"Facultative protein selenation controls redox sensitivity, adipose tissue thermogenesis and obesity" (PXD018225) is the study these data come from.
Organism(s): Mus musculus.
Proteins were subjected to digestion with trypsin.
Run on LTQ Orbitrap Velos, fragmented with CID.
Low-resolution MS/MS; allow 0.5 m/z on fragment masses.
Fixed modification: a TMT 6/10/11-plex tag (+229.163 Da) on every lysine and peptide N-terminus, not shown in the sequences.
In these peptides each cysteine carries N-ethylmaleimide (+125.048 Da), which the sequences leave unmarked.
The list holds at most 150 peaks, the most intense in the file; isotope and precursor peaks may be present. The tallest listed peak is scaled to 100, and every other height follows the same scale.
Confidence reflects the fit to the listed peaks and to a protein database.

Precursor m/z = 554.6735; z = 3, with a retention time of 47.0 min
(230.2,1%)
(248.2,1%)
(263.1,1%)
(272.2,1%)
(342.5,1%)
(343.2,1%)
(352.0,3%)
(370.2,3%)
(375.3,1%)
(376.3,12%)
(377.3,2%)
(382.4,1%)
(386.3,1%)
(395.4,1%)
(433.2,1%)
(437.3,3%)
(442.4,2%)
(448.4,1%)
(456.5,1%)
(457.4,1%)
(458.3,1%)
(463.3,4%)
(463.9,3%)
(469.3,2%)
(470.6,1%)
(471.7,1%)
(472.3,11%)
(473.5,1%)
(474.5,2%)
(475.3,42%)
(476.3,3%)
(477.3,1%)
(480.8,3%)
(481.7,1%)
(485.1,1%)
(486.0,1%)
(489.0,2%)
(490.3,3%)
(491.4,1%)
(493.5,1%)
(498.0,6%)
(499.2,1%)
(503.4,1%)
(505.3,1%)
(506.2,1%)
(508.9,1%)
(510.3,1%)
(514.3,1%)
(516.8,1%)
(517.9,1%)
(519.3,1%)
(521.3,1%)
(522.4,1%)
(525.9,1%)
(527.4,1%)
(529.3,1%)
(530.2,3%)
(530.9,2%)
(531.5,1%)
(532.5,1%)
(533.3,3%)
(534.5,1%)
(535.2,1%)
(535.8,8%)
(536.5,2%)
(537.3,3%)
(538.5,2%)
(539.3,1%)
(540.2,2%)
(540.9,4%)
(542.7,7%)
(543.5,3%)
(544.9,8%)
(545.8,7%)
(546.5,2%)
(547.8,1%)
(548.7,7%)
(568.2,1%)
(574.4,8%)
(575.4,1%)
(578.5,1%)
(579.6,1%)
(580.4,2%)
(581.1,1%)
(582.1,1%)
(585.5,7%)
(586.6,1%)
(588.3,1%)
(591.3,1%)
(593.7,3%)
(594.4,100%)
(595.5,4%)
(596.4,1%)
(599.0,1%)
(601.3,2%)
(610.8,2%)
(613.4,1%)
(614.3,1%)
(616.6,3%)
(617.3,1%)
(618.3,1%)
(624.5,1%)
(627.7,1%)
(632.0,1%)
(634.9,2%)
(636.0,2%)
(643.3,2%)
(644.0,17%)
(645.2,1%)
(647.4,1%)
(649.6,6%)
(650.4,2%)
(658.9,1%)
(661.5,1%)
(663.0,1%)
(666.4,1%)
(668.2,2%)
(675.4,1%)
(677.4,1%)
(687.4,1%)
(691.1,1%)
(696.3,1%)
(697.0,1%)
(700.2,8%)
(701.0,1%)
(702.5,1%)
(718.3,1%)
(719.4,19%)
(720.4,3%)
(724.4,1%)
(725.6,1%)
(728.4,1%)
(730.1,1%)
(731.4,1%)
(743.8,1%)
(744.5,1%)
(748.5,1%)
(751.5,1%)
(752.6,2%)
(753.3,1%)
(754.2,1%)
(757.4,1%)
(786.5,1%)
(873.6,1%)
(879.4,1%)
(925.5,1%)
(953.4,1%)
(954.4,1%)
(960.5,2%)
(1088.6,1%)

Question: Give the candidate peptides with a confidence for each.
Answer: LTFQPGSQVVK
Confidence: secure, 99%

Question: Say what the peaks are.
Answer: {"376.3": "y1", "475.3": "y2", "574.4": "y3", "472.3": "y7++", "719.4": "b4", "437.3": "b6++", "480.8": "b7++", "544.9": "b8++", "594.4": "b9++", "644.0": "b10++", "377.3": "y1 isotope", "476.3": "y2 isotope", "575.4": "y3 isotope", "720.4": "b4 isotope"}

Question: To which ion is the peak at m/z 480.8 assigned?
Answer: At m/z 480.8 the ion is b7++, which denotes the first 7 residues (LTFQPGS), charge 2+.

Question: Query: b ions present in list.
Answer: b4, b6, b7, b8, b9 and b10.

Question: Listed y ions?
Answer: y1, y2, y3 and y7.

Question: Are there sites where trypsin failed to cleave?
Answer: There are none.